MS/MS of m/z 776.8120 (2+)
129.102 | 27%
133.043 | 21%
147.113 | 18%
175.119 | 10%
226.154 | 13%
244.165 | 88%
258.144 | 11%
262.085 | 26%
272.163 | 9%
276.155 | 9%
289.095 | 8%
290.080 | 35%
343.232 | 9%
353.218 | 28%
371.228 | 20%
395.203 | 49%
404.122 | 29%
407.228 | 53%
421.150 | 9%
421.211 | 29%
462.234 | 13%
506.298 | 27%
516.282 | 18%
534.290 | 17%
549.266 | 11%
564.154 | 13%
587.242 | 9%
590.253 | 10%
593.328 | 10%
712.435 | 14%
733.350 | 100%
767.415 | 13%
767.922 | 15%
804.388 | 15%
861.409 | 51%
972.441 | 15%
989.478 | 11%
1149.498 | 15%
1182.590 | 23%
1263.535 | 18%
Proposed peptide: C(+57.02)ENC(+57.02)QGAPSSWEK, very high
Molecular formula: C62H93N19O24S2; Monoisotopic mass: 1551.6082 Da; Precursor mass error: +0.8 ppm; Bonds covered: 10 of 12; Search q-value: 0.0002; Protein: Uncharacterized protein (PSYICH_LOCUS6540, A0A9P0CQP2)
Assignments:
129.102 | 27% (y1-H2O+)
133.043 | 21% (a1+)
147.113 | 18% (y1+)
175.119 | 10% (n/a)
226.154 | 13% (n/a)
244.165 | 88% (n/a)
258.144 | 11% (y2-H2O+)
262.085 | 26% (a2+)
272.163 | 9% (n/a)
276.155 | 9% (y2+)
289.095 | 8% (internal C(+57.02)Q)
290.080 | 35% (b2+)
343.232 | 9% (n/a)
353.218 | 28% (n/a)
371.228 | 20% (n/a)
395.203 | 49% (n/a)
404.122 | 29% (b3+)
407.228 | 53% (n/a)
421.150 | 9% (n/a)
421.211 | 29% (n/a)
462.234 | 13% (y3+)
506.298 | 27% (n/a)
516.282 | 18% (n/a)
534.290 | 17% (n/a)
549.266 | 11% (y4+)
564.154 | 13% (b4+)
587.242 | 9% (internal PSSWE)
590.253 | 10% (n/a)
593.328 | 10% (n/a)
712.435 | 14% (n/a)
733.350 | 100% (y6+)
767.415 | 13% (n/a)
767.922 | 15% (n/a)
804.388 | 15% (y7+)
861.409 | 51% (y8+)
972.441 | 15% (y9-NH3+)
989.478 | 11% (n/a)
1149.498 | 15% (y10+)
1182.590 | 23% (n/a)
1263.535 | 18% (y11+)

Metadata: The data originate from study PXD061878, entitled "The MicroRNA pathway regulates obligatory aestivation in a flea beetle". The origin of the sample is Psylliodes chrysocephalus. Enzymatic digestion was performed using trypsin. Mass spectrometer: Q Exactive. Fragmentation method: HCD.